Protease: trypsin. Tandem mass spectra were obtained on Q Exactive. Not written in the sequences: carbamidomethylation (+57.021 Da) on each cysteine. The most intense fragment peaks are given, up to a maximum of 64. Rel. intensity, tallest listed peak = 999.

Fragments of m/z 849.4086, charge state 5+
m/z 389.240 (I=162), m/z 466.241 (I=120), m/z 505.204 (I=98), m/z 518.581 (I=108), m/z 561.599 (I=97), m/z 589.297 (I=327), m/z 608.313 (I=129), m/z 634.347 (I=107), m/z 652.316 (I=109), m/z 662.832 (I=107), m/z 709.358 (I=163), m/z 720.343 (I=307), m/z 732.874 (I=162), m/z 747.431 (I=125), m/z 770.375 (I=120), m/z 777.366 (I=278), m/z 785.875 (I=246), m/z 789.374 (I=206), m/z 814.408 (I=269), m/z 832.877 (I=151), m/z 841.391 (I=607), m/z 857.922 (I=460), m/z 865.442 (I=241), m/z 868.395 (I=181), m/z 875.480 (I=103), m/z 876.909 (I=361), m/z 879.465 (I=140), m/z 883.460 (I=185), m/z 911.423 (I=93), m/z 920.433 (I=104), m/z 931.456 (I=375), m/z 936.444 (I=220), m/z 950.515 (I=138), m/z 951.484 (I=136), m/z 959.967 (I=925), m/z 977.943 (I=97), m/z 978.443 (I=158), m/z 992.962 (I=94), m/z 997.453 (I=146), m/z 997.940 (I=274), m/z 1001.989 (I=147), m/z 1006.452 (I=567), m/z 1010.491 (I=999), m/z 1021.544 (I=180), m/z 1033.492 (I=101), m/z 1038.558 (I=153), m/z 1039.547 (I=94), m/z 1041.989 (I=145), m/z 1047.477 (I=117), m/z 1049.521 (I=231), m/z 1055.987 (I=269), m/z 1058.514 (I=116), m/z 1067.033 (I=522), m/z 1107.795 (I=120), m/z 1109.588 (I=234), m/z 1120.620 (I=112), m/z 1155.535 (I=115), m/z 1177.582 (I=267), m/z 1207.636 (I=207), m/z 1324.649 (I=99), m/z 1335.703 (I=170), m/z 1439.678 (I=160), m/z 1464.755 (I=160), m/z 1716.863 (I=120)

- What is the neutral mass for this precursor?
  The value is 4242.007 Da, the product of (m/z − 1.00728) and 5.

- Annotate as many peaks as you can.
  389.240 y3, 865.442 y7, 1021.544 y8, 1120.620 y9, 1207.636 y10, 1335.703 y11, 1464.755 y12, 732.874 y12++, 814.408 y13++, 857.922 y14++, 931.456 y15++, 959.967 y16++, 1010.491 y17++, 1067.033 y18++, 466.241 b4, 652.316 b5, 789.374 b6, 936.444 b7, 1049.521 b8, 1177.582 b9, 589.297 b9++, 1324.649 b10, 662.832 b10++, 1439.678 b11, 720.343 b11++, 777.366 b12++, 518.581 b12+++, 841.391 b13++, 876.909 b14++, 920.433 b15++, 977.943 b16++, 1006.452 b17++, 1055.987 b18++, 1001.989 y17-NH3++, 1058.514 y18-NH3++, 832.877 b13-NH3++, 868.395 b14-NH3++, 911.423 b15-H2O++, 997.453 b17-H2O++, 997.940 b17-NH3++, 1047.477 b18-NH3++, 505.204 int. QFDN, 978.443 b16++ 13C

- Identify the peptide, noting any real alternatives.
  INTHWHFLQFDNQASDGVITGFSYEQSVRPFTMLEK
Reliability: 0.99

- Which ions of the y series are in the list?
  y3, y7, y8, y9, y10, y11, y12, y13, y14, y15, y16, y17 and y18.

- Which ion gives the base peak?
  You are looking at y17++ at m/z 1010.491, which corresponds to the last 17 residues (TGFSYEQSVRPFTMLEK), charge 2+.

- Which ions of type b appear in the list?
  b4, b5, b6, b7, b8, b9, b10, b11, b12, b13, b14, b15, b16, b17 and b18.